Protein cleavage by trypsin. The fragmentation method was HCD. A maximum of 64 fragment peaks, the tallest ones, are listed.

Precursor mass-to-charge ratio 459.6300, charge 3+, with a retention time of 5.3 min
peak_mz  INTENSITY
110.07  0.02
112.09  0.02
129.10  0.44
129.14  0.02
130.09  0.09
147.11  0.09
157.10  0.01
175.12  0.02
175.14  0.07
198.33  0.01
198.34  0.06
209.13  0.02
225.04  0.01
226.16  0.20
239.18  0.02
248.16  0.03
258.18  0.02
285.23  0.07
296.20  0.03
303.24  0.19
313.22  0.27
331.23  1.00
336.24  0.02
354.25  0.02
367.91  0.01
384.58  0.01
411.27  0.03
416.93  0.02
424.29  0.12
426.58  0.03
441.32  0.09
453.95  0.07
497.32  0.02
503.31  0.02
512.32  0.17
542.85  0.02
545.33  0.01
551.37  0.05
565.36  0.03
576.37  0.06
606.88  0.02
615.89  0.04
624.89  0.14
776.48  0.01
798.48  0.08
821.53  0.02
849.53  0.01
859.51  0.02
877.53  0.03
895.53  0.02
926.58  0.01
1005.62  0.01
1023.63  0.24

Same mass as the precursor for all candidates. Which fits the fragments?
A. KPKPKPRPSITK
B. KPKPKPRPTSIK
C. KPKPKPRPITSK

A

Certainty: very high, 99%
Fragment ions: 147.11 = y1, 248.16 = y2, 545.33 = y5, 798.48 = y7, 926.58 = y8, 1023.63 = y9, 512.32 = y9²⁺, 576.37 = y10²⁺, 384.58 = y10³⁺, 624.89 = y11²⁺, 416.93 = y11³⁺, 226.16 = b2, 354.25 = b3, 565.36 = b10²⁺, 615.89 = b11²⁺, 129.10 = y1-H2O, 130.09 = y1-NH3, 1005.62 = y9-H2O, 503.31 = y9-H2O²⁺, 209.13 = b2-NH3, 336.24 = b3-H2O, 606.88 = b11-H2O²⁺, 453.95 = p-NH3³⁺, 112.09 = Imm-R-NH3